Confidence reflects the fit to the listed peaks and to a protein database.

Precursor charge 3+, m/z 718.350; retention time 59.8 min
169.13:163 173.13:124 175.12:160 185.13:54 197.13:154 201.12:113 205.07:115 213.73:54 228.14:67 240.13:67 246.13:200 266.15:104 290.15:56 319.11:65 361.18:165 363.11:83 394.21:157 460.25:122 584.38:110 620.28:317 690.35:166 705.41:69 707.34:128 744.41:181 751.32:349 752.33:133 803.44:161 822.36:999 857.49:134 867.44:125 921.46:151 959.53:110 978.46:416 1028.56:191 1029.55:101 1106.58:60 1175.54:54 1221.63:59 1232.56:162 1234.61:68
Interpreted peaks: 185.13 = internal LA | 205.07 = internal GM(ox) | 228.14 = internal IGG | 290.15 = y2 | 319.11 = internal GGGM(ox) | 361.18 = y3 | 460.25 = y4 | 584.38 = b6 | 620.28 = y5 | 744.41 = b7 | 751.32 = y6 | 822.36 = y7 | 857.49 = b8 | 978.46 = y9 | 1028.56 = b11
Leading candidate: KGLATLC(cam)IGGGM(ox)GVAMC(cam)VARD, high
PTMs: carbamidomethylation on C7, oxidation on M12 and carbamidomethylation on C17
Formula: C87H153N27O28S4
Bonds covered: 11 of 20
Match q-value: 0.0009
Observed mass: 2152.028 Da
Order not fixed by the main ion series: K1-L6, G13-V14, R20-D21

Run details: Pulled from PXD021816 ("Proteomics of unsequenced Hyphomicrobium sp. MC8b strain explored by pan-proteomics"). The biological source of the sample is Hyphomicrobium sp. MC8b. Conditions of this sample: strain: MC8b; material: cells; medium: mineral minimal medium; time: exponential phase; genome: PRJEB40967. Proteins were digested with trypsin. Measured on Q Exactive HF.